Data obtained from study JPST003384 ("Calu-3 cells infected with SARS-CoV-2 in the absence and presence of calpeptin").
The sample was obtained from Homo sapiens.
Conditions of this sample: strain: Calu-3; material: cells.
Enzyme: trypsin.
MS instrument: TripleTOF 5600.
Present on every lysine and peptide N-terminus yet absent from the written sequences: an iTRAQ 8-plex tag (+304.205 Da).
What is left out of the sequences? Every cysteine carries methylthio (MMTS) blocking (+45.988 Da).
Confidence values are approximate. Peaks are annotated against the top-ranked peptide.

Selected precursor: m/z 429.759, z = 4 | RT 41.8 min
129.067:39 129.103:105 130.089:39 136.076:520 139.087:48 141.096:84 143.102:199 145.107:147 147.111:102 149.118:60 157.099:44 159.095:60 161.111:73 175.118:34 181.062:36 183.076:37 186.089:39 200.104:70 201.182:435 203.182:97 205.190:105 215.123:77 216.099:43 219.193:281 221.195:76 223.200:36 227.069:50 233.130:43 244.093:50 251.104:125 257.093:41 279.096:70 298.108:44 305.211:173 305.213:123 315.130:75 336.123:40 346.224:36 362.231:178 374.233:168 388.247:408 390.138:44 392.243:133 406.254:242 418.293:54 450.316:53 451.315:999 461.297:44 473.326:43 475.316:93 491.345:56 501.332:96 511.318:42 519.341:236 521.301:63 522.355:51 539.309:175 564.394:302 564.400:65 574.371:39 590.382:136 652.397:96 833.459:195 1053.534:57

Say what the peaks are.
immonium Y 136.08 | intact tag 305.21 | internal-AQD 315.13 | b1 406.25 | y1 451.32 | a2 491.35 | b2-H2O 501.33 | b2 519.34 | y2 564.40 | b3 590.38 | b5 833.46 | b7 1053.53

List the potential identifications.
TIAQDYGVLK (0.99)